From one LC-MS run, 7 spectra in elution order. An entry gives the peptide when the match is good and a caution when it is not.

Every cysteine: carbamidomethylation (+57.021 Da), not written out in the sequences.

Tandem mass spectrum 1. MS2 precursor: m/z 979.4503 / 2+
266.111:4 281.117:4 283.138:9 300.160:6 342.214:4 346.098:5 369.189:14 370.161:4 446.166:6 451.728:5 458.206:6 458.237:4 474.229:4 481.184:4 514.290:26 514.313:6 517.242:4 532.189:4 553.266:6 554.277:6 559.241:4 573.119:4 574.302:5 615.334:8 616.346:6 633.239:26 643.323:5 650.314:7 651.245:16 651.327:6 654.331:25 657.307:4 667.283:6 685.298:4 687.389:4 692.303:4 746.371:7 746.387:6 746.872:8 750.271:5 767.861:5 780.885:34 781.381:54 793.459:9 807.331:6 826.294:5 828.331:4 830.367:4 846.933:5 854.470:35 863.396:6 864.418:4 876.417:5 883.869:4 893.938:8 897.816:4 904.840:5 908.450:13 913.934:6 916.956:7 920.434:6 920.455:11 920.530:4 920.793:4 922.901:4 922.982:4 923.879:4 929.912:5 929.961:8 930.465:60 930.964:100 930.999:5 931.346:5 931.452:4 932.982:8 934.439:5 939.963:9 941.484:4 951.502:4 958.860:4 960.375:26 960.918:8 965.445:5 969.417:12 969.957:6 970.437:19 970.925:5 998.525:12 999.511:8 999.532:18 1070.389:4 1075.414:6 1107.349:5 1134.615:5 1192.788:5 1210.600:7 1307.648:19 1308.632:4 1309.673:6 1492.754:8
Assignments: precursor-H3PO4++ isotope = 930.964, precursor-H3PO4++ = 930.465, y16-H3PO4++ isotope = 781.381, y8 = 854.470, y16-H3PO4++ = 780.885, b6-H2O = 633.239, y4 = 514.290, b9 = 960.375, y13++ = 654.331, precursor-H2O++ = 970.437, y13 = 1307.648, b6 = 651.245, b4-H3PO4 = 369.189, y10 = 998.525, b3-NH3 = 283.138, y15++ isotope = 746.872, y5 = 615.334, y12 = 1210.600, b7-H3PO4 = 650.314, y15++ = 746.371, b6-H3PO4 = 553.266, b3 = 300.160, precursor-NH3++ = 970.925, b18-NH3++ = 883.869, b8-NH3 = 828.331
Peptide: GNKS(ph)PSPPDGSPAATPEIR (95%); or GNKSPS(ph)PPDGSPAATPEIR (5%)
Elemental formula: C79H129N24O32P | Bond coverage: 8 of 18 | Order taken from the database: G1-K3, P5-S6, P8-D9, G10-S11, P12-A14, P16-R19

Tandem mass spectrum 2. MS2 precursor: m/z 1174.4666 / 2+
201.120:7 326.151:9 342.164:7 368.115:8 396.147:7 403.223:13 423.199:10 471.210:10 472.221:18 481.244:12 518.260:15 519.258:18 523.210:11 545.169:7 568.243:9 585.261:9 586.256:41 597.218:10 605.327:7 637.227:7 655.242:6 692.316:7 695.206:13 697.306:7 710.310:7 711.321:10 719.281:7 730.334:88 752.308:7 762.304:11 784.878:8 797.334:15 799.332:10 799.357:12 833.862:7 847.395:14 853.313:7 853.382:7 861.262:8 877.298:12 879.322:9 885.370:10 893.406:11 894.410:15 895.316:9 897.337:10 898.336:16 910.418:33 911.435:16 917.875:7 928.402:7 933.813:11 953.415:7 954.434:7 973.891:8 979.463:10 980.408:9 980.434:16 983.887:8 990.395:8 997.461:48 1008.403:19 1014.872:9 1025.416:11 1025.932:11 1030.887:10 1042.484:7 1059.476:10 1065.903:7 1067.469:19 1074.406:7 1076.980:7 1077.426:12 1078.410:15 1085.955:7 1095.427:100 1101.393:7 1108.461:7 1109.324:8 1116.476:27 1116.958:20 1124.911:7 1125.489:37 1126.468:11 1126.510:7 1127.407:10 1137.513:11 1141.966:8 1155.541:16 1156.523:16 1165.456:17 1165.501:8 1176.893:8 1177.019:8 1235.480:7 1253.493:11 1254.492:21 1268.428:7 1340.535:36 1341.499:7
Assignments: b10 = 1095.427, y6 = 730.334, b10-H3PO4 = 997.461, precursor-H3PO4++ = 1125.489, y12 = 1340.535, b9-H3PO4 = 910.418, b9 = 1008.403, precursor-H2O++ = 1165.456, b12-H3PO4 = 1155.541, y4 = 518.260, b10-NH3 = 1078.410, b8-H3PO4 = 797.334, y3 = 403.223, y7-H3PO4 = 799.357, b8-H2O = 877.298, b10-H2O = 1077.426, b12 = 1253.493, y19-H3PO4++ = 1025.416, y7 = 897.337, y18++ = 1030.887, b6-H3PO4 = 585.261, a9 = 980.408, b8 = 895.316, y7-H2O = 879.322, b9-H2O = 990.395, y17++ = 973.891, y19-NH3++ = 1065.903, y19++ = 1074.406, b12-H2O = 1235.480, b2 = 201.120
Peptide: SLSNS(ph)NPDISGTPTS(ph)PDDEVR (75%); or SLS(ph)NSNPDISGTPTS(ph)PDDEVR (20%)

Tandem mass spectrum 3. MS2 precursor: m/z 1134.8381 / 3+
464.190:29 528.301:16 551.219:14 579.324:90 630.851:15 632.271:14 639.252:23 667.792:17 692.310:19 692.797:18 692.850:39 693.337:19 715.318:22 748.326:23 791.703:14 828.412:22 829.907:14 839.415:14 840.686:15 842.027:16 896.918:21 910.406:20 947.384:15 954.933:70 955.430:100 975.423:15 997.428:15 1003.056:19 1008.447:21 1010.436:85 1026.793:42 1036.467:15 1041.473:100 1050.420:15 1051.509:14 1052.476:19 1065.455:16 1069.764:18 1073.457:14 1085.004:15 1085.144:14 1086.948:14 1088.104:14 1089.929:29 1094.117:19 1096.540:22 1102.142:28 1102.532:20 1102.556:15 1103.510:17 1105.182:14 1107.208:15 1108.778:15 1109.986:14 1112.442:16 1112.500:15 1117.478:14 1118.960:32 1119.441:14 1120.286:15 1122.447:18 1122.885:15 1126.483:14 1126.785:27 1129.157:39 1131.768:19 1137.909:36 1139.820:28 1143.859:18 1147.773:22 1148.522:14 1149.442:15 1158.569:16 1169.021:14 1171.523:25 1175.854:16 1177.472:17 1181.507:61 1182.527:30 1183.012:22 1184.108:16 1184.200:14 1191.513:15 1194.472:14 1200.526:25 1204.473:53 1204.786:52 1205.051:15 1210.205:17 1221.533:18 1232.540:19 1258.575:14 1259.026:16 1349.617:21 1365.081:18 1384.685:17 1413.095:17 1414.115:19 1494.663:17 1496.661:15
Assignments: y18++ isotope = 955.430, y9 = 1041.473, y5 = 579.324, b17++ = 1010.436, y18++ = 954.933, b21++ = 1181.507, precursor-NH3+++ = 1129.157, b10-H2O = 1182.527, b3 = 464.190, b10 = 1200.526, y13++ = 692.310, b22-NH3++ = 1221.533, b12 = 1494.663, y10 = 1112.500, y19++ = 1036.467, b8-NH3 = 947.384, b4 = 551.219
Peptide: YYHSPTNTVHMYPPEMAPSSAPPST(ph)PPTHK (65%); or YYHSPTNTVHMYPPEMAPSSAPPS(ph)TPPTHK (25%)

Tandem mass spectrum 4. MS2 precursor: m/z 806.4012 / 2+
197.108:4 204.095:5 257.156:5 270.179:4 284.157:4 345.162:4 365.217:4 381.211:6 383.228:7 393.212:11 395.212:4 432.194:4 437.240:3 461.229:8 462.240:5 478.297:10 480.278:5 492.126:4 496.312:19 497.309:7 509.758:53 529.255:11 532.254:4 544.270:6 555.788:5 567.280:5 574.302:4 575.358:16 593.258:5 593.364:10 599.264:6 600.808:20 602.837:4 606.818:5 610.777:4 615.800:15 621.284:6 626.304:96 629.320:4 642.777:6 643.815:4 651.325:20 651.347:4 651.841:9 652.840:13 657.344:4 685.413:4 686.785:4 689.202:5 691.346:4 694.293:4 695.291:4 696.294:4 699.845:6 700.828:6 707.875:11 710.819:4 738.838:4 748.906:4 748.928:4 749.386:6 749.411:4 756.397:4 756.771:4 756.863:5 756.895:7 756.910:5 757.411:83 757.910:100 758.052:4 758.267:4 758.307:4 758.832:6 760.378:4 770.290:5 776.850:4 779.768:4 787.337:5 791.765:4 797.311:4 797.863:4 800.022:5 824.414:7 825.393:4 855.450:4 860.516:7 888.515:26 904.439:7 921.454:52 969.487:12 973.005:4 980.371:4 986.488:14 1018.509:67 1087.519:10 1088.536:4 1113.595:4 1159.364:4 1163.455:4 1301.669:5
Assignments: precursor-H3PO4++ isotope = 757.910, y5 = 626.304, precursor-H3PO4++ = 757.411, y9 = 1018.509, y9++ = 509.758, y8 = 921.454, b9-H3PO4 = 888.515, y11-H3PO4++ = 600.808, y12-H3PO4++ = 651.325, b5-H3PO4 = 496.312, b9 = 986.488, y13-H3PO4++ = 707.875, internal PPPT = 393.212, y4 = 529.255, b6-H3PO4 = 593.364, y10-H3PO4 = 1087.519, y8++ = 461.229, y8-NH3 = 904.439, y7 = 824.414, y10-H3PO4++ = 544.270, y10++ = 593.258, y13++ = 756.863, y12-H3PO4 = 1301.669, b6 = 691.346, y3 = 432.194
Peptide: VITLS(ph)PPPTPPPCR (99%)
Elemental formula: C69H115N18O22PS | Bond coverage: 8 of 13 | Order taken from the database: I2-L4, P8-T9, P12-R14

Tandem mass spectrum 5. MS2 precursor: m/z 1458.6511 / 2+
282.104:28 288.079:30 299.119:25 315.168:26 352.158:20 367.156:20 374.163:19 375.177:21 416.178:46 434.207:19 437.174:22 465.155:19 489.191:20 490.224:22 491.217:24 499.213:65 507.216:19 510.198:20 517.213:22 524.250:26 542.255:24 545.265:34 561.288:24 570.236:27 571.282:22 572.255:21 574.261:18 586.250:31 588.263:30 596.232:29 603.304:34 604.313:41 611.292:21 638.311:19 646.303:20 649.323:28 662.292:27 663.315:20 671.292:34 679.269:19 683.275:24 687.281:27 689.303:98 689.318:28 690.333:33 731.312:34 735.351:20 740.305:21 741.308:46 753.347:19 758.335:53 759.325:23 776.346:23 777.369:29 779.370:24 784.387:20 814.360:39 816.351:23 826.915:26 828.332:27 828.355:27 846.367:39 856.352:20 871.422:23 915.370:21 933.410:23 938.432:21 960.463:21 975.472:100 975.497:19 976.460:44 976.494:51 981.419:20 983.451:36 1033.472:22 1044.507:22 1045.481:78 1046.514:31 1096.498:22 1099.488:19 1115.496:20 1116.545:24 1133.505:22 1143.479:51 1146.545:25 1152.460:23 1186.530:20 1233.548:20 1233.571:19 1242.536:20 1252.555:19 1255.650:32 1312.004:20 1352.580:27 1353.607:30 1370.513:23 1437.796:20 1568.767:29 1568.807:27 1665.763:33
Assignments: y9 = 975.472, b7 = 689.303, b11-H2O = 1045.481, b5-H2O = 499.213, b8-H2O = 758.335, b4 = 416.178, y5 = 603.304, b7-H2O = 671.292, y6 = 690.333, y15 = 1665.763, b6 = 588.263, y7 = 777.369, b8-NH3 = 759.325, b8 = 776.346, y4 = 490.224, y10-H3PO4 = 1044.507, b12-NH3 = 1133.505, y15-H3PO4++ = 784.387, y24-NH3++ = 1242.536, b13-H2O = 1233.548
Peptide: NSVDTATSSSLSTPSEPLS(ph)PTSSLGEER (75%); or NSVDTATSSSLSTPS(ph)EPLSPTSSLGEER (5%); or NSVDTATSSSLST(ph)PSEPLSPTSSLGEER (5%)

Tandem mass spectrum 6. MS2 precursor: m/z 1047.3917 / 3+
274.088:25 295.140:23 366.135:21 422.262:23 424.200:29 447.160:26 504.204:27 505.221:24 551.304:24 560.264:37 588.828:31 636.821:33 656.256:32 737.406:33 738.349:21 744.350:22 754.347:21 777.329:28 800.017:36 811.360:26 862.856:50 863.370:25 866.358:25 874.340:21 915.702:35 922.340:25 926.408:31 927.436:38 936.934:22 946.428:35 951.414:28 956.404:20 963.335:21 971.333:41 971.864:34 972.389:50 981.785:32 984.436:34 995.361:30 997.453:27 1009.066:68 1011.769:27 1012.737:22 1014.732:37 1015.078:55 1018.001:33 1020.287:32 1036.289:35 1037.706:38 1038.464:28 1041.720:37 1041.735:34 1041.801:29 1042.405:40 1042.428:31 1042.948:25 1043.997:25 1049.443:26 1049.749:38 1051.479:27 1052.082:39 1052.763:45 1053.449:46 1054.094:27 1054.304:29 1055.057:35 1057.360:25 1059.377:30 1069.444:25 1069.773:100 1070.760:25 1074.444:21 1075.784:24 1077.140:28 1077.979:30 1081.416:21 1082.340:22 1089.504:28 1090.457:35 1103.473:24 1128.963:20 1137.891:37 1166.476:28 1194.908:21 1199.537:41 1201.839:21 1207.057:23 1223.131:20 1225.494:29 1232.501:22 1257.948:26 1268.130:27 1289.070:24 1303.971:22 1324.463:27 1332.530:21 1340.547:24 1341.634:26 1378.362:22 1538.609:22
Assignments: y15++ = 971.333, b14 = 1199.537, precursor-NH3+++ = 1041.720, precursor-H3PO4+++ = 1014.732, b6-H2O = 424.200, y21++ = 1257.948, y15-H3PO4++ = 922.340, y17++ = 1057.360, b9 = 754.347, y8 = 1074.444
Peptide: AGGGAQPSQTATGDPS(ph)DEDEDS(ph)DLEEFVR (60%)

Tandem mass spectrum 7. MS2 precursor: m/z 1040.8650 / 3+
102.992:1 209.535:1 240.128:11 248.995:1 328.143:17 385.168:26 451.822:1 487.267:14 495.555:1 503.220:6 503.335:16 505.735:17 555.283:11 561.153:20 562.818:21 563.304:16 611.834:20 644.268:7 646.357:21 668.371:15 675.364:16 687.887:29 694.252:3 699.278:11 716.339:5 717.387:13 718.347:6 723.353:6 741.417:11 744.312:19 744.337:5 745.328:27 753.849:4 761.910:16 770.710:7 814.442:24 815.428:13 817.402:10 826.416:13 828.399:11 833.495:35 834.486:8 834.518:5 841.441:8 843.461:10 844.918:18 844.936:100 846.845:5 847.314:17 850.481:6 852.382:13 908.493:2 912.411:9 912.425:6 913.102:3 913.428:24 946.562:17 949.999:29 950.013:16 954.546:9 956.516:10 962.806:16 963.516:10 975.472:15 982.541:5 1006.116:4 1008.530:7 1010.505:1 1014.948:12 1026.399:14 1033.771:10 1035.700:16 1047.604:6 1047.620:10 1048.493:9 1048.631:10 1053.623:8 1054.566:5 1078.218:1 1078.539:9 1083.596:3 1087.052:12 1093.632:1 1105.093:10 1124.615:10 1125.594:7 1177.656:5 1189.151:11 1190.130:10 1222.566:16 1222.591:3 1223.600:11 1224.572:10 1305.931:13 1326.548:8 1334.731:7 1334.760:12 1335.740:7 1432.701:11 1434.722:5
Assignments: y15++ = 844.936, y7 = 833.495, y12++ = 687.887, y17++ = 949.999, b9-H3PO4 = 814.442, b7-H3PO4 = 646.357, y8 = 946.562, b15-H3PO4 = 1334.760, b15 = 1432.701, y23++ = 1189.151, y9 isotope = 1048.631, y9 = 1047.620, y21++ = 1105.093, b13-H3PO4 = 1124.615, b9 = 912.425, b11-H3PO4 = 982.541, b7 = 744.337, a7 = 716.339, b13 = 1222.591
Peptide: TIS(ph)PPPAPAPAAAPLPCGPTETIPSFLLTR (55%); or T(ph)ISPPPAPAPAAAPLPCGPTETIPSFLLTR (30%)

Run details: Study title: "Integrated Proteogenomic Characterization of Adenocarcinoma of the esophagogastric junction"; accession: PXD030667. Species of origin: Homo sapiens. Peptides were produced with trypsin as the protease. What were the spectra measured on? autoflex.